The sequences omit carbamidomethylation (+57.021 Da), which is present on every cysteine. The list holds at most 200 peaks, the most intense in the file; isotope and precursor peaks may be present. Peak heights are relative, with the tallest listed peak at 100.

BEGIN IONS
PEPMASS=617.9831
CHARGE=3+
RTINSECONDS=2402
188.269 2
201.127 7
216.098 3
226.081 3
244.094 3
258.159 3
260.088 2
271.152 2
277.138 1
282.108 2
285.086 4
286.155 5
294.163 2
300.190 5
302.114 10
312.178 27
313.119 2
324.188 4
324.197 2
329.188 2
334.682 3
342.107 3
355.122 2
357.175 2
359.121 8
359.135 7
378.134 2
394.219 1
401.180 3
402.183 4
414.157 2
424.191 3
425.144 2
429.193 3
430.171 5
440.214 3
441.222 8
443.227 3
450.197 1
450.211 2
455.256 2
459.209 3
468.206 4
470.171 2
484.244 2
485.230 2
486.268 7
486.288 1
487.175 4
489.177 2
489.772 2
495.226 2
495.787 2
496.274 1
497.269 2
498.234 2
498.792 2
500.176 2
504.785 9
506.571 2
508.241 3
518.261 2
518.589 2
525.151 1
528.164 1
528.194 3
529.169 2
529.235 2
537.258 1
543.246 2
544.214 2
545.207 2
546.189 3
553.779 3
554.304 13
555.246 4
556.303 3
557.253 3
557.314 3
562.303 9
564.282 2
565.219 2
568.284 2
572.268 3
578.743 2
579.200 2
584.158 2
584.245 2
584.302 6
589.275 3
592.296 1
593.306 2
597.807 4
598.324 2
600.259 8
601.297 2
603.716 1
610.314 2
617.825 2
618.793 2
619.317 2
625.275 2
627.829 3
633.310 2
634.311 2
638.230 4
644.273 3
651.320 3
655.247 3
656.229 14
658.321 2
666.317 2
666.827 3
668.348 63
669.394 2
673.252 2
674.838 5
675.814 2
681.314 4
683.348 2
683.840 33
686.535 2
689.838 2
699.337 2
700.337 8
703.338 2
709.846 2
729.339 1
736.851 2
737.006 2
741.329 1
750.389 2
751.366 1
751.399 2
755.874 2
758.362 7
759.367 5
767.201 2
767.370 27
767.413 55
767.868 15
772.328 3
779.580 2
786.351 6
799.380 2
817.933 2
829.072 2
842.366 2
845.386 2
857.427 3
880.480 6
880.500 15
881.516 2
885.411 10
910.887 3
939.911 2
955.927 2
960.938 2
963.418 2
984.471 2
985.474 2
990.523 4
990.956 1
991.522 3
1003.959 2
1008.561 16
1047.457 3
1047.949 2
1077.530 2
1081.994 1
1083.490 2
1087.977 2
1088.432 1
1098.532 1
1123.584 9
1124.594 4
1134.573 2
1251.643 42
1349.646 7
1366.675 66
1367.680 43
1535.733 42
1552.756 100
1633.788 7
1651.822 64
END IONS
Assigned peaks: {"312.178": "y2 +HR", "441.222": "y3 +E", "554.304": "y4 +L", "668.348": "y5 +N", "334.682": "y5++", "767.413": "y6 +V", "880.500": "y7 +L", "1008.561": "y8 +Q", "504.785": "y8++", "1123.584": "y9 +D", "562.303": "y9++", "597.807": "y10++ +A", "1251.643": "y11 +G", "1366.675": "y12 +D", "683.840": "y12++", "1552.756": "y13 +W", "1651.822": "y14 +V", "201.127": "b2 +SL", "300.190": "b3 +V", "486.268": "b4 +W", "601.297": "b5 +D", "658.321": "b6 +G", "424.191": "y3-NH3", "651.320": "y5-NH3", "750.389": "y6-NH3", "495.787": "y8-H2O++", "496.274": "y8-NH3++", "553.779": "y9-NH3++", "1349.646": "y12-NH3", "674.838": "y12-H2O++", "1535.733": "y13-NH3", "1633.788": "y14-H2O", "216.098": "DQ-CO internal", "244.094": "DQ internal", "258.159": "VW-CO internal", "286.155": "VW internal", "302.114": "WD internal", "357.175": "DQL internal", "359.121": "DGAD internal", "359.135": "WDG internal", "401.180": "VWD internal", "430.171": "WDGA internal", "1124.594": "y9 13C", "1367.680": "y12 13C"}
Proposed peptide: SLVWDGADQLVNLEHR
Match confidence: 0.99
Modifications: none; Calculated mass: 1850.9275 Da; Intensity explained: 65%; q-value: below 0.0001; From protein: DUF3089 domain-containing protein (CCNA_01500, A0A0H3C6S2)

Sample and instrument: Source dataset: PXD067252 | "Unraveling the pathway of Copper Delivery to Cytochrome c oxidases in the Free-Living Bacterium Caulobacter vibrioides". The sample material stems from Caulobacter vibrioides NA1000. Recorded for this sample: strain: NA1000; material: whole cells. Protease for the digest: trypsin. Instrument | timsTOF Pro.